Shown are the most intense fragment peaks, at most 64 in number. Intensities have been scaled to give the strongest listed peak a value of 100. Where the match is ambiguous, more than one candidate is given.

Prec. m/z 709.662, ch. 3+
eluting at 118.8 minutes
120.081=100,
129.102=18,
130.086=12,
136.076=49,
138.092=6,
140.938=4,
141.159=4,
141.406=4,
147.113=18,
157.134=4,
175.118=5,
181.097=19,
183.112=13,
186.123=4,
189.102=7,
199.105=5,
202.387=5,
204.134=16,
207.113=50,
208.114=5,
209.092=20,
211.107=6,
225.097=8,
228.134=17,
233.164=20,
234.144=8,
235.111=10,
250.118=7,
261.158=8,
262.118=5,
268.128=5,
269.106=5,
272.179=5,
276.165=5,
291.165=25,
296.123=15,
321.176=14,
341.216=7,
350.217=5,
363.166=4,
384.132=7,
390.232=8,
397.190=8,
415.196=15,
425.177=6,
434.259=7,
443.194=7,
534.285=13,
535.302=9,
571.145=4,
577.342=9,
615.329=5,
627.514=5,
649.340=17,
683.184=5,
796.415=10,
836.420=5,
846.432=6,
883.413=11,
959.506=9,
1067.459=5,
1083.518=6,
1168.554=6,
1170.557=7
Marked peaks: 147.113 (y(1) +K), 204.134 (y(2) +G), 291.165 (y(3) +S), 390.232 (y(4) +V), 534.285 (y(6) +GS), 883.413 (y(9) +SFD), 1083.518 (y(11) +SL), 1170.557 (y(12) +S), 129.102 (y(1)-H2O), 130.086 (y(1)-NH3), 186.123 (y(2)-H2O), 209.092 (b(2)-H2O), 296.123 (b(3)-H2O), 443.194 (b(4)-H2O), 199.105 (a(2)), 384.132 (int(DMH)), 120.081 (immonium F)
First choice: EPSFIDMHSSLSFDGSVSGK
P(correct): 0.90
Modifications: none
Cleavages seen: 8 of 19
Protein match: Exported protein (PMI1297, B4EVY8)
Protein positions: 141-160
Protein's organism: Proteus mirabilis
Precursor neutral mass: 2125.964 Da
Order not fixed by the main ion series: E1-H8, S10-L11, S12-D14, G15-S16
Another precursor seems to contribute: LNLVHPTDYNYFNTLSSK/3 at m/z 709.36, with 228.134 (b(2)), 234.144 (y(2)), 321.176 (y(3)), 341.216 (b(3)), 434.259 (y(4)), 535.302 (y(5)), 577.342 (b(5)), 796.415 (y(7))

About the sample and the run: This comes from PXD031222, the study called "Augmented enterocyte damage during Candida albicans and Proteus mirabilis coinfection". Organisms in this study: Candida albicans and Proteus mirabilis HI4320. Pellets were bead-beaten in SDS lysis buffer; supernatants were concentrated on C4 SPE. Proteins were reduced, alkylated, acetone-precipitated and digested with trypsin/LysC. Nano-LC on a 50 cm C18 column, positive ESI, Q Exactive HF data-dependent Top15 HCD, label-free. Proteins were subjected to digestion with trypsin. Acquisition instrument: Q Exactive HF.